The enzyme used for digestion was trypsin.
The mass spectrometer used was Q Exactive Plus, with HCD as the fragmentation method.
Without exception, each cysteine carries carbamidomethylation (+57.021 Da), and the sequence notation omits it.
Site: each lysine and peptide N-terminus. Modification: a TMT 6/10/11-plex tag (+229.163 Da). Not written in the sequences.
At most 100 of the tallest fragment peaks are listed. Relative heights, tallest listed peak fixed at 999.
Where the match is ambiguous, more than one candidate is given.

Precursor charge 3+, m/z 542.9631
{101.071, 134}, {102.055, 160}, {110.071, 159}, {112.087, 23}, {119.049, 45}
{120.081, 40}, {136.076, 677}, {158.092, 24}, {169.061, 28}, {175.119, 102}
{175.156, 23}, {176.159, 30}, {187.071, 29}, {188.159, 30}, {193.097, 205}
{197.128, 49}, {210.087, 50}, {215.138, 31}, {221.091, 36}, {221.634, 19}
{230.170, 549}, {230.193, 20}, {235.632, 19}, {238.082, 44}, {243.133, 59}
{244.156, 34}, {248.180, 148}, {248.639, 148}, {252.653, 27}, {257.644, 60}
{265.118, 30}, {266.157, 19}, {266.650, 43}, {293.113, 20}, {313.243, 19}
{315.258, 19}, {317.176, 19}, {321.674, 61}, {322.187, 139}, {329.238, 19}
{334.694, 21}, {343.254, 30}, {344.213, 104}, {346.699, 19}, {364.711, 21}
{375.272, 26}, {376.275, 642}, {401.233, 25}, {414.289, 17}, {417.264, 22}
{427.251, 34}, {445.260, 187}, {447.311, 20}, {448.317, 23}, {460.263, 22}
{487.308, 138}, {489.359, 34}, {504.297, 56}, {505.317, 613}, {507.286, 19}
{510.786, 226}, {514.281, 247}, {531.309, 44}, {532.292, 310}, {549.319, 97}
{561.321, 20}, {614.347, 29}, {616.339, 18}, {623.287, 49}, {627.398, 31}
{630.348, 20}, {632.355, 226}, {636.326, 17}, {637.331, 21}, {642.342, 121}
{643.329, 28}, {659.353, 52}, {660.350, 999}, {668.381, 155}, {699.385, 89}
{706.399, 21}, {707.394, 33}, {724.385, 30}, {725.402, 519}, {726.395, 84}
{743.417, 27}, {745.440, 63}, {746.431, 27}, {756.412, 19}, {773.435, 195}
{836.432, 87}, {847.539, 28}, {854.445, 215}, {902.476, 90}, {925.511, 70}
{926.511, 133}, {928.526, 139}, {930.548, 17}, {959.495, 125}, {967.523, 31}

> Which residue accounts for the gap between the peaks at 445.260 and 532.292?
Observed difference: 87.032. Matching residue: serine (S). Residue mass: 87.032.

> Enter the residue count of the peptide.
It has 10 residues.

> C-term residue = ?
That is lysine (K).

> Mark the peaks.
376.28 y1 +K, 505.32 y2 +E, 668.38 y3 +Y, 334.69 y3^2+, 725.40 y4 +G, 854.45 y5 +E, 967.52 y6 +I, 642.34 y9^2+ +TSQ, 344.21 b1 +N, 445.26 b2 +T, 532.29 b3 +S, 660.35 b4 +Q, 773.44 b5 +I, 902.48 b6 +E, 959.50 b7 +G, 487.31 y2-18, 244.16 y2-18^2+, 707.39 y4-18, 836.43 y5-18, 427.25 b2-18, 514.28 b3-18, 643.33 b4-17, 756.41 b5-17, 417.26 a2, 504.30 a3, 632.36 a4, 745.44 a5, 169.06 internal EG-18, 187.07 internal EG, 193.10 internal GY-28, 215.14 internal IE-28, 221.09 internal GY, 243.13 internal IE, 265.12 internal YE-28, 293.11 internal YE, 101.07 Q immonium, 102.06 E immonium, 136.08 Y immonium, 230.17 tag ion

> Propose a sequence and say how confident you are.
{"NTSQIEGYEK": "99%"}

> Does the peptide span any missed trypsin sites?
No, none.

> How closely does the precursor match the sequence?
The m/z calculates to 542.9628, so the error is +0.5 ppm.